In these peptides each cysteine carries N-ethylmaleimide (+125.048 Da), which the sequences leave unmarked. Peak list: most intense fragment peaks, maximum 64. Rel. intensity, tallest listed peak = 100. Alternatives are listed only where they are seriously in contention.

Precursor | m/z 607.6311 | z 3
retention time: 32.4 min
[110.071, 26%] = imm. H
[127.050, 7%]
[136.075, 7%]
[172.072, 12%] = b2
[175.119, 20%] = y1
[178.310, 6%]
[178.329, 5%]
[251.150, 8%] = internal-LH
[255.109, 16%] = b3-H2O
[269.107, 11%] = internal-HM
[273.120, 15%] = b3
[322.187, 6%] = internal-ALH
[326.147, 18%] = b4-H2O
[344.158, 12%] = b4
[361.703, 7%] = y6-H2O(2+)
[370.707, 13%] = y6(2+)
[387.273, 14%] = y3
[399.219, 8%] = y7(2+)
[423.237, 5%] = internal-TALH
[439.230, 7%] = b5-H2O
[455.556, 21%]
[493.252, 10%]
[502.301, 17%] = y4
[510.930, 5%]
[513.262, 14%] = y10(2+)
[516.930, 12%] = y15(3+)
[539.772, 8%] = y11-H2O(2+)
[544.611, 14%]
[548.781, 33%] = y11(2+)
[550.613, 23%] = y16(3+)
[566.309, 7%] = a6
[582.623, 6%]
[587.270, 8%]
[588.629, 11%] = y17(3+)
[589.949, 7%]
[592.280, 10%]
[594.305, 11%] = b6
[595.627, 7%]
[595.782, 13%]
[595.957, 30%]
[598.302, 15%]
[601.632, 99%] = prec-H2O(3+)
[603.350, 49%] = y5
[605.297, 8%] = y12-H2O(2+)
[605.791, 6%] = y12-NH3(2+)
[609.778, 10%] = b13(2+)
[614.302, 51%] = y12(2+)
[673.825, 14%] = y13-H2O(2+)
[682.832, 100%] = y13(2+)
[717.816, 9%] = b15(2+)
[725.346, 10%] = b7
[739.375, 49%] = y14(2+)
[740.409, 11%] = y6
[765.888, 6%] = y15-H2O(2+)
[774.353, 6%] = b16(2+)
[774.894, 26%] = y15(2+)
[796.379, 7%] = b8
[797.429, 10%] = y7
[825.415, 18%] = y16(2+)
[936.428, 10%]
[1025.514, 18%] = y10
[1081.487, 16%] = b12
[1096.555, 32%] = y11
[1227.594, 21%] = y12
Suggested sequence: GNTALHMAGGNGHTDIVR - confident
Modified residues: none | Formula: C74H121N27O25S | Intensity explained: 84% | Order not shown by the fragments: G9-N11

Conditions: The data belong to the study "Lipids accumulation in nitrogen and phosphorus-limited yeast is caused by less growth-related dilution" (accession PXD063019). The study's record names Yarrowia lipolytica and Rhodotorula toruloides. Sample details: strain: IFO0880; material: cells; method: label-free data-dependent acquisition, Orbitrap Fusion Lumos. The peptides result from digestion with trypsin. Peptides were fragmented with HCD.